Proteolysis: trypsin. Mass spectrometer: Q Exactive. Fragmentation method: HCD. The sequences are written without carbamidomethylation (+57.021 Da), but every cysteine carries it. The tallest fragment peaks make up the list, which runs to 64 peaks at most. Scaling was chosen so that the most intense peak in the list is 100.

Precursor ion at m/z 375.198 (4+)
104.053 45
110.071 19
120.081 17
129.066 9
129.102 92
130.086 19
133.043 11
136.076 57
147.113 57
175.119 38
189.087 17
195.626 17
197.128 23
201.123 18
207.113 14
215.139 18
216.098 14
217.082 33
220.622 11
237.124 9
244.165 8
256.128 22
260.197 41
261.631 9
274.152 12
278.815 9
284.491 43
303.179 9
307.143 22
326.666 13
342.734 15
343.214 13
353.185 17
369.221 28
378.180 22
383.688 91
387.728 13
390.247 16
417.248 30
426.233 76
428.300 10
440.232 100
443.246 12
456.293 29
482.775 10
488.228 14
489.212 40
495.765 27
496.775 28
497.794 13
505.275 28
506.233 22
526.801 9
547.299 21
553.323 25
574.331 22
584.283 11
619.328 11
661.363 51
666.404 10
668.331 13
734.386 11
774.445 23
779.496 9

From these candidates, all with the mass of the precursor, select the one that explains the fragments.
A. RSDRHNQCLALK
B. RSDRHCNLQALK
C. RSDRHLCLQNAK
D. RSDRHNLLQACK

Option D.

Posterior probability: 99%
Ion assignments:
* 110.071 = H immonium
* 129.102 = y1-H2O
* 130.086 = y1-NH3
* 133.043 = C(cam) immonium
* 147.113 = y1
* 256.128 = b6(3+)
* 307.143 = y2
* 326.666 = b5(2+)
* 378.180 = y3
* 383.688 = b6(2+)
* 440.232 = b7(2+)
* 488.228 = y4-H2O
* 489.212 = y4-NH3
* 496.775 = b8(2+)
* 506.233 = y4
* 619.328 = y5